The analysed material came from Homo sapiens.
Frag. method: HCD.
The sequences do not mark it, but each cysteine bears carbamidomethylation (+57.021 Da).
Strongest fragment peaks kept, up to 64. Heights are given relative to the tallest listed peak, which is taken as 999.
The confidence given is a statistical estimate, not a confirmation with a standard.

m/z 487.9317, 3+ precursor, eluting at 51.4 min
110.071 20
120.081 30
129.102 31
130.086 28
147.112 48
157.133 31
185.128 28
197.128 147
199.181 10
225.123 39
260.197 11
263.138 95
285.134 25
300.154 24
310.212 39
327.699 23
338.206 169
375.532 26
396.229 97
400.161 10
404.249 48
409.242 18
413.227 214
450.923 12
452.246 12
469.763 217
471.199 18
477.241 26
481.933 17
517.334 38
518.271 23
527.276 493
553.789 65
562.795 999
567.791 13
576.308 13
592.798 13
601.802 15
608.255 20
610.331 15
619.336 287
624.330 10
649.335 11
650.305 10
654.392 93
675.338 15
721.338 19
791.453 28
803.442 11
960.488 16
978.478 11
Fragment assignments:
147.112 y1
260.197 y2
404.249 y4
517.334 y5
654.392 y6
327.699 y6++
791.453 y7
396.229 y7++
469.763 y8++
527.276 y9++
562.795 y10++
375.532 y10+++
619.336 y11++
413.227 y11+++
450.923 y12+++
225.123 b2
338.206 b3
409.242 b4
601.802 b11++
129.102 y1-H2O
130.086 y1-NH3
518.271 y9-H2O++
553.789 y10-H2O++
610.331 y11-H2O++
592.798 b11-H2O++
649.335 b12-H2O++
197.128 a2
310.212 a3
481.933 precursor-H2O+++
157.133 int. LA-CO
185.128 int. LA
285.134 int. FH
300.154 int. LAD
400.161 int. DFH
471.199 int. ADFH
110.071 immonium H
120.081 immonium F
Best hit: [Gln->pyro-Glu]-QLLADFHHIGSIK
Confidence: 0.99
PTMs: cyclisation to pyroglutamate on the N-terminus | Molecular formula: C68H104N18O18 | Calculated monoisotopic mass: 1460.7776 Da | Matched intensity: 92% | Source protein: Ly6/PLAUR domain-containing protein 4 (LYPD4, Q6UWN0) | Location: 197-209 | Precursor neutral mass: 1460.773 Da | Order not fixed by the main ion series: G10-S11